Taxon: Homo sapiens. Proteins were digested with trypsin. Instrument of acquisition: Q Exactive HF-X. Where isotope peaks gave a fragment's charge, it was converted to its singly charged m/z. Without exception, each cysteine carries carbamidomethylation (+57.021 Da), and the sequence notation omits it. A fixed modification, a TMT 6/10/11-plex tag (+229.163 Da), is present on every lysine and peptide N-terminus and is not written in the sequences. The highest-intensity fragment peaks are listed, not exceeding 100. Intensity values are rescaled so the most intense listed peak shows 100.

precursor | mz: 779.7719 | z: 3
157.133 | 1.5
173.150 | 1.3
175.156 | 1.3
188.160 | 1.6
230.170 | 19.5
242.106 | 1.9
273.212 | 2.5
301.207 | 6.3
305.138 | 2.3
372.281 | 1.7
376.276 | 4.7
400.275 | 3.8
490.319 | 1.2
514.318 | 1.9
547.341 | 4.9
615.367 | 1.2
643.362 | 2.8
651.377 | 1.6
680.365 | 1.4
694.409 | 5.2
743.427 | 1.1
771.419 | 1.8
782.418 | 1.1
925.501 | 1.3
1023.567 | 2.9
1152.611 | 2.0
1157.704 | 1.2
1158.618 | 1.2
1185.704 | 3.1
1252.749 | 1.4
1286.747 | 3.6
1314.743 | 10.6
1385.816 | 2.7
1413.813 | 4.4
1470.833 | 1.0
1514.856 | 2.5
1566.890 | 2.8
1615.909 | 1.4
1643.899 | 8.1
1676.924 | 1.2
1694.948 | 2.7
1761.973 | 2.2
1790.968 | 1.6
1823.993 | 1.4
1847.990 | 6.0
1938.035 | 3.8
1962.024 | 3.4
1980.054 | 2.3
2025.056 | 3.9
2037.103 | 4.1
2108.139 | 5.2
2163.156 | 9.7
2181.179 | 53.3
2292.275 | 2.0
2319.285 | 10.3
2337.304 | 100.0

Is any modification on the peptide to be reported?
No.

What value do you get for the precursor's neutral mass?
The calculation (m/z − 1.00728) × 3 returns 2336.294 Da.

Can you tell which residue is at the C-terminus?
Lysine, i.e. K.

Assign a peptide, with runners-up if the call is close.
AVNEQGKEVTEFGNK, high, 99%

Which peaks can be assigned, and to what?
230.170,tag ion
273.212,a1+
301.207,b1+
372.281,a2+
376.276,y1+
400.275,b2+
490.319,y2+
514.318,b3+
547.341,y3+
615.367,a4+
643.362,b4+
694.409,y4+
743.427,a5+
771.419,b5+
1023.567,y7+
1152.611,y8+
1157.704,a7+
1185.704,b7+
1286.747,a8+
1314.743,b8+
1385.816,a9+
1413.813,b9+
1514.856,b10+
1566.890,y10+
1615.909,a11+
1643.899,b11+
1676.924,y11-H2O+
1694.948,y11+
1790.968,b12+
1823.993,y12+
1847.990,b13+
1938.035,y13+
1962.024,b14+
2037.103,y14+
2337.304,precursor+

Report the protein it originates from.
Prostaglandin E synthase 2 (PTGES2, Q9H7Z7), residues 194 to 208.

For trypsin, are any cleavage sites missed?
missed=1; after K7.

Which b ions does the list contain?
b1, b2, b3, b4, b5, b7, b8, b9, b10, b11, b12, b13 and b14.

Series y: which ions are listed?
y1, y2, y3, y4, y7, y8, y10, y11, y12, y13 and y14.